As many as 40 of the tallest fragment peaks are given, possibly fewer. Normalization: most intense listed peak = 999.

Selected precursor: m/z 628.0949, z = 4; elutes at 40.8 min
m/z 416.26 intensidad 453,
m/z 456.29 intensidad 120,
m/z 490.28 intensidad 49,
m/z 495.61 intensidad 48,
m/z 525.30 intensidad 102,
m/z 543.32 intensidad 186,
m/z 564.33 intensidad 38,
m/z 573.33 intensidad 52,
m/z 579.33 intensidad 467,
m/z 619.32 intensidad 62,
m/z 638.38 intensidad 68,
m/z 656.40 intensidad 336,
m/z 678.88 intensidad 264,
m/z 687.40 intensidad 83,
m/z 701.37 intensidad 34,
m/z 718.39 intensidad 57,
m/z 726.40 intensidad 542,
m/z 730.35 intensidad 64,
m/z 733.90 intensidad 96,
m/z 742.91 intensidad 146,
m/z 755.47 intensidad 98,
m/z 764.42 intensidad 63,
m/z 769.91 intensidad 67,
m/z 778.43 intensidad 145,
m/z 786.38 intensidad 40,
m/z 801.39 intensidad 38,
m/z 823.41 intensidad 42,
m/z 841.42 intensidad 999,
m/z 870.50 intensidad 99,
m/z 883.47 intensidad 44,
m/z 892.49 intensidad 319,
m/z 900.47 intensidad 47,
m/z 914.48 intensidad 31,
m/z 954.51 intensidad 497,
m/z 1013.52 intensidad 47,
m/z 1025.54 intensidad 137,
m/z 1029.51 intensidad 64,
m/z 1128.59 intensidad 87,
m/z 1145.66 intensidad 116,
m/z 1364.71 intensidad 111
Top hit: KDVISIVDKFPNQALDFYGALR, probability 99%
Modified residues: none
Formula: C116H181N29O33
Explained intensity: 86%
Backbone bonds with an ion: 13 of 21
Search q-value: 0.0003
Measured neutral mass: 2508.350 Da
Order taken from the database: K1-I4, K9-F10, P11-N12, G19-R22
Interpreted peaks: y7 at 841.42, y6 at 726.40, y8 at 954.51, y5 at 579.33, y4 at 416.26, b6 at 656.40, b16^2 at 892.49, b12^2 at 678.88, b5 at 543.32, b13^2 at 742.91, b14^2 at 778.43, y9 at 1025.54, b4 at 456.29, b10 at 1145.66, y12 at 1364.71, b5-18 at 525.30, b8 at 870.50, b7 at 755.47, b13-18^2 at 733.90, b14-17^2 at 769.91, b10^2 at 573.33, b13^3 at 495.61, y7-18 at 823.41, b10-18^2 at 564.33

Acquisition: Biological source: Arabidopsis thaliana. The sample: material: rosette leaf, StrepTactin affinity eluate. The protease here was trypsin. Instrument used: Q Exactive.